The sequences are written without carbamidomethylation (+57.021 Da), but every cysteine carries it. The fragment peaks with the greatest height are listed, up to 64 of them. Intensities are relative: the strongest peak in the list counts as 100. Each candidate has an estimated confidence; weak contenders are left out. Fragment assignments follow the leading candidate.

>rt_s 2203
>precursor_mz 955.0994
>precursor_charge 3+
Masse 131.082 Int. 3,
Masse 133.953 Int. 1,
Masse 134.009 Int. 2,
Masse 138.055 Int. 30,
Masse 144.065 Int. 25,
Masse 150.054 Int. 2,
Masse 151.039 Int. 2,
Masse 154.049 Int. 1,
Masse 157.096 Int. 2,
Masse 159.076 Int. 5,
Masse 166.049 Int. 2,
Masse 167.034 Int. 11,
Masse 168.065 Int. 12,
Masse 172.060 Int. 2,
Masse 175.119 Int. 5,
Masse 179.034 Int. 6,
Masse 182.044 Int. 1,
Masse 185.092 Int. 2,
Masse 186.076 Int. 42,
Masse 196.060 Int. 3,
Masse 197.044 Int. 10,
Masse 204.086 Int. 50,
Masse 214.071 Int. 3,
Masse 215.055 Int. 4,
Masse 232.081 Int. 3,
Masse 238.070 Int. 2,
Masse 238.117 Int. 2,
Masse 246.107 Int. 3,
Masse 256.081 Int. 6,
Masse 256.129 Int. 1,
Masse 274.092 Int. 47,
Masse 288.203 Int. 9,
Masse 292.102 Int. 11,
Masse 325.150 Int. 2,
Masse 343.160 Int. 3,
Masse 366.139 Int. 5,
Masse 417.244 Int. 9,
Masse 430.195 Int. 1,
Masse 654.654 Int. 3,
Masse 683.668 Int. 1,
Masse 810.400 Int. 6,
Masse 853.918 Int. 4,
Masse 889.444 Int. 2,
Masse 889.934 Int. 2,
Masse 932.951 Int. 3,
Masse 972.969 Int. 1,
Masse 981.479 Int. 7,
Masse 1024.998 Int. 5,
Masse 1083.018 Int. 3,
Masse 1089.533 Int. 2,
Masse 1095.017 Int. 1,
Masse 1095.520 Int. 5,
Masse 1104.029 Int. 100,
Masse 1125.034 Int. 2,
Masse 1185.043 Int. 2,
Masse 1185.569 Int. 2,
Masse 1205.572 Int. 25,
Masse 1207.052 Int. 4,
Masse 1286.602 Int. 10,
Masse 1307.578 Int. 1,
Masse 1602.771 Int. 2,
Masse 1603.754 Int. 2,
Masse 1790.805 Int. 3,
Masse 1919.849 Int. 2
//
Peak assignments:
175.119,y(1) +R
288.203,y(2) +L
417.244,y(3) +E
810.400,y(13)++
853.918,y(14)++ +S
889.444,y(15)++ +A
932.951,y(16)++ +S
981.479,y(17)++ +P
654.654,y(17)+++
1024.998,y(18)++ +S
683.668,y(18)+++
159.076,b(2) +SA
246.107,b(3) +S
343.160,b(4) +P
430.195,b(5) +S
1790.805,b(17)
1919.849,b(18) +E
1307.578,y(10)-NH3
1602.771,y(13)-NH3
972.969,y(17)-NH3++
325.150,b(4)-H2O
131.082,a(2)
138.055,HexNAc fragment oxonium
144.065,HexNAc fragment oxonium
168.065,HexNAc-2H2O oxonium
186.076,HexNAc-H2O oxonium
204.086,HexNAc oxonium
274.092,NeuAc-H2O oxonium
292.102,NeuAc oxonium
366.139,HexHexNAc oxonium
1104.029,Y0++
1205.572,Y1++
157.096,int SP-CO
185.092,int SP
238.117,int ASP-H2O
256.129,int ASP
Sequences that fit:
1) SASPSASPVVCYQANRDELR with O-linked sugar of composition HexNAc1Hex1NeuAc1 (+656.228 Da); the site is not settled | high, 90%

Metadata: Material from Mus musculus was analysed. For digestion, trypsin was used. The mass spectrometer used was Q Exactive, with HCD as the fragmentation method.